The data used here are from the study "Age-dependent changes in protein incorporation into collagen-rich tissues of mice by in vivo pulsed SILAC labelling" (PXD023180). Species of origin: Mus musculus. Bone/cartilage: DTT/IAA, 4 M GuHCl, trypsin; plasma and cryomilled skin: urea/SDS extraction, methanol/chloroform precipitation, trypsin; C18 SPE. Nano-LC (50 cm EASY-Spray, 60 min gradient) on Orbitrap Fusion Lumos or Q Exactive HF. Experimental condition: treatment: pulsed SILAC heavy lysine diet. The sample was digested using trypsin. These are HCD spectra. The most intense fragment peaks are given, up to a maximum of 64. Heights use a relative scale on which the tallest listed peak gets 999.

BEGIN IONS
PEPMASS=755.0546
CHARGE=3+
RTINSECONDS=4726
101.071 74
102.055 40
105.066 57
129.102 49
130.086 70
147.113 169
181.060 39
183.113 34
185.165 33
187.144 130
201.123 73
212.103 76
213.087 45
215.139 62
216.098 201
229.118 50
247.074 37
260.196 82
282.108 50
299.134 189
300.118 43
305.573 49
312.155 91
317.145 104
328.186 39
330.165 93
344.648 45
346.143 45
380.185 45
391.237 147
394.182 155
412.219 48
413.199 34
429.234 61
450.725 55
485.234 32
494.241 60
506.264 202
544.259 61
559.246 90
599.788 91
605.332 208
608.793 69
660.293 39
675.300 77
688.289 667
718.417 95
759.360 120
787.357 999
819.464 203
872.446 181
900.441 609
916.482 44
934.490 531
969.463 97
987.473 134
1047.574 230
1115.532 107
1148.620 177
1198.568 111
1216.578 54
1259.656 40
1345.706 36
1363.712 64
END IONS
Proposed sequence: SRDAEEVISQTIDTIVDMIK, 0.99
Mods: none | Chemical formula: C95H163N25O36S | Monoisotopic mass: 2262.1413 Da | Share of listed intensity explained: 92% | Bond coverage: 15 of 19 | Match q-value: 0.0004 | Protein: Collagen alpha-1(VI) chain (Col6a1, Q04857) | Position in protein: 220-239 | Organism: Mus musculus
Annotation:
* 787.357 = b7
* 688.289 = b6
* 900.441 = b8
* 934.490 = y8
* 1047.574 = y9
* 605.332 = y5
* 819.464 = y7
* 506.264 = y4
* 216.098 = int SQ
* 299.134 = int SQT-H2O
* 872.446 = a8
* 1148.620 = y10
* 147.113 = y1
* 394.182 = b7^2
* 391.237 = y3
* 987.473 = b9
* 187.144 = int TI-CO
* 759.360 = a7
* 1198.568 = b11-H2O
* 1115.532 = b10
* 317.145 = int SQT
* 969.463 = b9-H2O
* 718.417 = y6
* 330.165 = int TID
* 599.788 = b11-H2O^2
* 312.155 = int TID-H2O
* 559.246 = b5
* 260.196 = y2
* 101.071 = immonium Q
* 201.123 = int IS
* 130.086 = y1-NH3
* 608.793 = b11^2
* 1363.712 = y12
* 215.139 = int TI
* 429.234 = int EVIS
* 494.241 = b9^2
* 450.725 = b8^2
* 1216.578 = b11
* 229.118 = int EV
* 129.102 = y1-H2O
* 344.648 = b6^2
* 346.143 = int VDM
* 916.482 = y8-H2O
* 1259.656 = y11-NH3
* 102.055 = immonium E
* 660.293 = a6
* 328.186 = int IVD
* 247.074 = int DM
* 1345.706 = y12-H2O
* 183.113 = int IS-H2O
* 485.234 = b9-H2O^2